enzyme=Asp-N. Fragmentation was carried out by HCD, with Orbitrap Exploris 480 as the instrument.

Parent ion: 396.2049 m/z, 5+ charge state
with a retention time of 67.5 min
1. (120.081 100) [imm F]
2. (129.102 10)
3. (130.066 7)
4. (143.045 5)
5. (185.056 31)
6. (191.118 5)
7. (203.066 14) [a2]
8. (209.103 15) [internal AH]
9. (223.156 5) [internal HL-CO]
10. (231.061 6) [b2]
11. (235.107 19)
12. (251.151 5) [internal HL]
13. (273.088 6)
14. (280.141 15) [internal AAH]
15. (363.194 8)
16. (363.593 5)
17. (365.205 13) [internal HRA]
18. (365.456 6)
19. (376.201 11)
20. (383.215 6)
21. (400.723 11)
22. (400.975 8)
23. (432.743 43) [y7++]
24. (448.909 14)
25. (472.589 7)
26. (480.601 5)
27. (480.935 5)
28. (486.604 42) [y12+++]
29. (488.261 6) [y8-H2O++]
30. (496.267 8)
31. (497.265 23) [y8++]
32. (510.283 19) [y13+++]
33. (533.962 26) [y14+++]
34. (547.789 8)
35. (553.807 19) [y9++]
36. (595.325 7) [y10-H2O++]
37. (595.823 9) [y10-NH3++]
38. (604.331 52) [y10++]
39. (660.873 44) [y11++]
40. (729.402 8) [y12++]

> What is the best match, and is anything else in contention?
DDFAAHLTLEHRAPRDL
Certainty: 0.99

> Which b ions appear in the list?
b2.